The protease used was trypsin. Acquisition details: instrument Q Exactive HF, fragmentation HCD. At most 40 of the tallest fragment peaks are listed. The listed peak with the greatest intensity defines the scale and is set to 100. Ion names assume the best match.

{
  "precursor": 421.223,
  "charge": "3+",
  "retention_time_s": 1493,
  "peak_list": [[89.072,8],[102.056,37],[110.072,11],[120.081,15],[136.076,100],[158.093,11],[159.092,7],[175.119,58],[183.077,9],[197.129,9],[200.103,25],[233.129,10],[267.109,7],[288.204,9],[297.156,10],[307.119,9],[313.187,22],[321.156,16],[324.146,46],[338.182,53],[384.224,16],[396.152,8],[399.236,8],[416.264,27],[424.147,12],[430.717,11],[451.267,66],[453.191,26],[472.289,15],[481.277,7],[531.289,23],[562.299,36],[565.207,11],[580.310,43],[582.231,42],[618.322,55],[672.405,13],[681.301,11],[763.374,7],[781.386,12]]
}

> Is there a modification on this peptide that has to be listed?
Modifications to report: none.

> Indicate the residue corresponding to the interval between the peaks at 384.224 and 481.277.
Gap of 97.053 observed, consistent with residue mass 97.053 for proline (P).

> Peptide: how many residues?
11 amino acid residues.

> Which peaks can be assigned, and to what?
175.119 y1
288.204 y2
416.264 y3
531.289 y4
618.322 y5
781.386 y6
200.103 b2
313.187 b3
384.224 b4
481.277 b5
158.093 y1-NH3
399.236 y3-NH3
763.374 y6-H2O
430.717 y7-H2O 2+
183.077 b2-NH3
136.076 immonium Y

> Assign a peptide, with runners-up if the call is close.
AQLAPYSDQLR
Conf.: 0.99
Likely also present: WHEEVEIYR, 3+, precursor 420.87. Ions: b2 324.146, y2 338.182, y3 451.267, b3 453.191, y4 580.310, b4 582.231, b5 681.301